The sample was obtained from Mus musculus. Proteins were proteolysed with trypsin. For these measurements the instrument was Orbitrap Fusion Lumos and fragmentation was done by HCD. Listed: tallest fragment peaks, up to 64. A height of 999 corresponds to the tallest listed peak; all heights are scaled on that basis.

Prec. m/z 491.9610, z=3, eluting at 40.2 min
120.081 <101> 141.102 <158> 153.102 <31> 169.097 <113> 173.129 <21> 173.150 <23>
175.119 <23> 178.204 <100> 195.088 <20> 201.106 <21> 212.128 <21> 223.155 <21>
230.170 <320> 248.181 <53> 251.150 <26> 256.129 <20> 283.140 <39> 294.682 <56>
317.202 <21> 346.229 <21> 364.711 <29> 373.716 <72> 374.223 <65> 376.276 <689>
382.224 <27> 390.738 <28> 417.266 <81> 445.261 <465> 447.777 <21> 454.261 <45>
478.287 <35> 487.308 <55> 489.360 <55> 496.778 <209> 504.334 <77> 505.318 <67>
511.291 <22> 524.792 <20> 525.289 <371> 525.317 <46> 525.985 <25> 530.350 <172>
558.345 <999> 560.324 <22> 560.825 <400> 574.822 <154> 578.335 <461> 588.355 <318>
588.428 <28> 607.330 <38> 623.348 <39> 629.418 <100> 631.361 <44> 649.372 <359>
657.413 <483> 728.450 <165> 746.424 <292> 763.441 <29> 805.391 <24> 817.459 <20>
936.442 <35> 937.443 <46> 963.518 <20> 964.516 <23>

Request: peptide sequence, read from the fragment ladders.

A neutral mass of 1472.861 Da follows from the precursor at m/z 491.9610 with charge 3+.

Starting from water plus a proton (19.018), the y series reads from the C-terminus:
y1 376.276: +357.258 = K(+229.16)
y3 578.335: +202.059 = possibly A + M, or D + S
y4 649.372: +71.037 = A
y5 746.424: +97.052 = P
y6 817.459: +71.035 = A
End of the y ladder to MH+: 656.41 = a gap of unknown composition

b ladder from the N-terminus, baseline proton = 1.007:
b2 374.223: +373.216 = possibly G + S, after taking off the terminal +229.16
b3 445.261: +71.038 = A
b4 558.345: +113.084 = L/I
b5 657.413: +99.068 = V
b6 728.450: +71.037 = A

That gives [gap 373.216]ALVAPA[gap 202.059]K(tmt); these steps do not settle the rest. Leu and Ile weigh the same, so both are written L.

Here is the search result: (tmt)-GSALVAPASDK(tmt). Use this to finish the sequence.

(tmt)-GS accounts for the 373.216 gap (calc. 373.216).
SD accounts for the 202.059 gap (calc. 202.059).
The peptide's calculated mass is 1472.860 Da.

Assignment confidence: 99%
Peak assignments: 558.345 (b4); 376.276 (y1); 657.413 (b5); 445.261 (b3); 578.335 (y3); 649.372 (y4); 230.170 (tag ion); 746.424 (y5); 530.350 (a4); 728.450 (b6); 141.102 (int(AP-CO)); 169.097 (int(AP)); 629.418 (a5); 417.266 (a3); 373.716 (y5++); 374.223 (b2); 631.361 (y4-H2O); 364.711 (y5-H2O++); 560.324 (y3-H2O); 346.229 (a2); 256.129 (int(PAS)); 817.459 (y6)